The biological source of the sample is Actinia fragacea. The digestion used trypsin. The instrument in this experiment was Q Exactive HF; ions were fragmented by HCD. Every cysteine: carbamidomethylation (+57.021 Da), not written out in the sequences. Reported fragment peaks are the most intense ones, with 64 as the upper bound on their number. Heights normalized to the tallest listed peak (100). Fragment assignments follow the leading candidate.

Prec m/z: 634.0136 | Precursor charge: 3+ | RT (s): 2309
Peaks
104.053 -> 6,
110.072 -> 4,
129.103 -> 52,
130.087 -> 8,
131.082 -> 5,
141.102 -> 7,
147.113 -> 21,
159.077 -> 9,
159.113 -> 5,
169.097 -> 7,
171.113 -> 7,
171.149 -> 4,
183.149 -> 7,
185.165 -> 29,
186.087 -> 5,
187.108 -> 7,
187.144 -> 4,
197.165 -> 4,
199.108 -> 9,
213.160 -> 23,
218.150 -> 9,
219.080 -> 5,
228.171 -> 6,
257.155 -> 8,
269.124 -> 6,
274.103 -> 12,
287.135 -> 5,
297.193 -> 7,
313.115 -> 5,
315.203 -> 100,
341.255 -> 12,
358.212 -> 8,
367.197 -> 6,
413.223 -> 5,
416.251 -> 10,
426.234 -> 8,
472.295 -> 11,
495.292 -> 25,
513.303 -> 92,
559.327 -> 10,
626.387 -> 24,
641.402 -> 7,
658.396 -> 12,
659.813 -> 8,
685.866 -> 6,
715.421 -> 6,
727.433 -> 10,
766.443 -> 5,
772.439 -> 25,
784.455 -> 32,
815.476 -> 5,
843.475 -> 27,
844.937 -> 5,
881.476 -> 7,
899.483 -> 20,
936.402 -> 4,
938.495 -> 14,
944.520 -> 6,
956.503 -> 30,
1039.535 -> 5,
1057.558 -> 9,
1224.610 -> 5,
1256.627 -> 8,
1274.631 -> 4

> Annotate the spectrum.
315.203 (y_3) | 513.303 (y_5) | 129.103 (y_1-H2O) | 784.455 (y_8) | 956.503 (y_10) | 185.165 (int. VI-CO) | 843.475 (b_9) | 772.439 (b_8) | 495.292 (y_5-H2O) | 626.387 (y_6) | 213.160 (int. VI) | 147.113 (y_1) | 899.483 (y_9) | 938.495 (y_10-H2O) | 341.255 (b_3) | 274.103 (int. TGD) | 658.396 (b_6) | 472.295 (b_4) | 727.433 (y_7) | 416.251 (y_4) | 559.327 (b_5) | 159.077 (int. TG) | 1057.558 (y_11) | 199.108 (int. PT) | 218.150 (y_2) | 1256.627 (b_14-H2O) | 358.212 (b_7²⁺) | 130.087 (y_1-NH3) | 257.155 (y_5²⁺) | 297.193 (y_3-H2O) | 171.113 (int. PT-CO) | 187.108 (int. SV) | 169.097 (int. PA) | 141.102 (int. PA-CO) | 881.476 (y_9-H2O) | 104.053 (imm(M)) | 367.197 (int. PTPA) | 228.171 (b_2) | 715.421 (b_7) | 944.520 (b_10) | 159.113 (int. SV-CO) | 1039.535 (y_11-H2O) | 131.082 (int. TG-CO) | 287.135 (int. GGAT) | 766.443 (y_8-H2O) | 815.476 (a_9) | 219.080 (int. MS) | 186.087 (int. GGA) | 1274.631 (b_14)

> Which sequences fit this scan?
KVIMSVGGATGDGTLPTPAK
Posterior probability: 99%

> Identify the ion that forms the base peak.
m/z 315.203 represents y_3, namely the last 3 residues (PAK), charge 1+.

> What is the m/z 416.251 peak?
The peak at m/z 416.251 is y_4: the last 4 residues (TPAK), charge 1+.

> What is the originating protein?
chitinase (LOC116307000, A0A6P8J0J2, Actinia tenebrosa), residues 119 to 138.